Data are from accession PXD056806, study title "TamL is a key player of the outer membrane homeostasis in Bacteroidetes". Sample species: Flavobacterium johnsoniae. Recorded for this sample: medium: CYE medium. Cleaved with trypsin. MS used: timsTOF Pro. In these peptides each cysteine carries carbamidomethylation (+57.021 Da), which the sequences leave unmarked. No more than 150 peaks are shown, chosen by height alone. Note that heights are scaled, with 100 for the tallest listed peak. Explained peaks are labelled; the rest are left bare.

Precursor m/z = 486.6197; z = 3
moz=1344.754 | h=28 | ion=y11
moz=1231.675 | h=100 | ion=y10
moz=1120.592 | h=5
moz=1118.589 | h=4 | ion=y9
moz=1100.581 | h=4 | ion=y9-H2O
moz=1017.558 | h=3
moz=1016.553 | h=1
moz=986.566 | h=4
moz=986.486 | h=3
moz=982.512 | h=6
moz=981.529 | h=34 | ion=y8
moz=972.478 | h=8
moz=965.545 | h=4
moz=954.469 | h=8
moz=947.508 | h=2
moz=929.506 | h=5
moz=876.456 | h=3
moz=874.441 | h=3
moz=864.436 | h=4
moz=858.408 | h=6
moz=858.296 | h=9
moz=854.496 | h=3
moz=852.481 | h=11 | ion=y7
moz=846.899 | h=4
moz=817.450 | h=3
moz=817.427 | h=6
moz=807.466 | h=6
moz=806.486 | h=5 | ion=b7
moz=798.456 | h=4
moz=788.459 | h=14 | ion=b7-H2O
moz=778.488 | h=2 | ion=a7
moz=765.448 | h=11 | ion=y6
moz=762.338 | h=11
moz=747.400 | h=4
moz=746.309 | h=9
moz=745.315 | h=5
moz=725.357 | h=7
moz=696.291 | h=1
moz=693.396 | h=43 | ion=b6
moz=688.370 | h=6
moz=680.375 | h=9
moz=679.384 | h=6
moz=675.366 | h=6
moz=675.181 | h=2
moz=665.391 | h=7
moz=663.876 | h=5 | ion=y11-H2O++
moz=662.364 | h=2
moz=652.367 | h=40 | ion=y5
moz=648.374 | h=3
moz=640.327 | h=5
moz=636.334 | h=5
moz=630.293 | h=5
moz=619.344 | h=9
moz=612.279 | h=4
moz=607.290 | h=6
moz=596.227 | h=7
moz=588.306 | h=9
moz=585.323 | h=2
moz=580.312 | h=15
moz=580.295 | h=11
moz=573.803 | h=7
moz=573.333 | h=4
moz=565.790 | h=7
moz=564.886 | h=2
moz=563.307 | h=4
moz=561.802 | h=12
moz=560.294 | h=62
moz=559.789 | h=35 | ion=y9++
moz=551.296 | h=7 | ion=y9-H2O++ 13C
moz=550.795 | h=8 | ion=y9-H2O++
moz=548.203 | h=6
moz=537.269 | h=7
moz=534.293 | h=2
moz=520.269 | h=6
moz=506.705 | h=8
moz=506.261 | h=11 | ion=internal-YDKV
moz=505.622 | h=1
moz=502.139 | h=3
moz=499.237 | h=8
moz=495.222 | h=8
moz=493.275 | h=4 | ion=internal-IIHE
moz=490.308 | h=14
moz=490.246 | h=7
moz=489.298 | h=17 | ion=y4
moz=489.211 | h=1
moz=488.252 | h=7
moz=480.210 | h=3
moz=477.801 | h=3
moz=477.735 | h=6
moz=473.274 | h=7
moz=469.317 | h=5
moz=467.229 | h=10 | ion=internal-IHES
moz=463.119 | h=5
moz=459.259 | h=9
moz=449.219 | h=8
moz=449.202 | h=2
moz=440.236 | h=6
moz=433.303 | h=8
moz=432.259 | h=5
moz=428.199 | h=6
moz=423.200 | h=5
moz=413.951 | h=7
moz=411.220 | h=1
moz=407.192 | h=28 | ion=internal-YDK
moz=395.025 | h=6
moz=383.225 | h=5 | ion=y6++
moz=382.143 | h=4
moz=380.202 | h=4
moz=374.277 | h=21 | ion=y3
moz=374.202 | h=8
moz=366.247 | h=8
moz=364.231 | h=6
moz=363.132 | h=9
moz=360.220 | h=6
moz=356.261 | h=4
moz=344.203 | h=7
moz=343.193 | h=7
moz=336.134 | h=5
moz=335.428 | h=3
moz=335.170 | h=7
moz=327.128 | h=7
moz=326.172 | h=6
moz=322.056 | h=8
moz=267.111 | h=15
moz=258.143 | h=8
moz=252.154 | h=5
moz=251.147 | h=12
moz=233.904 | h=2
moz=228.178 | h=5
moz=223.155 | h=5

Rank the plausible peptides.
LIIHESIYDKVK
How sure: 99%
Other candidates: none in contention

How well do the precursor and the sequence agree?
The error is +5.7 ppm relative to the theoretical m/z of 486.6169.

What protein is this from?
aldehyde dehydrogenase (NAD(+)) (SAMN05444388_101725, A0A1M6QA88), residues 309 to 320; number of other genes with the same peptide: 1.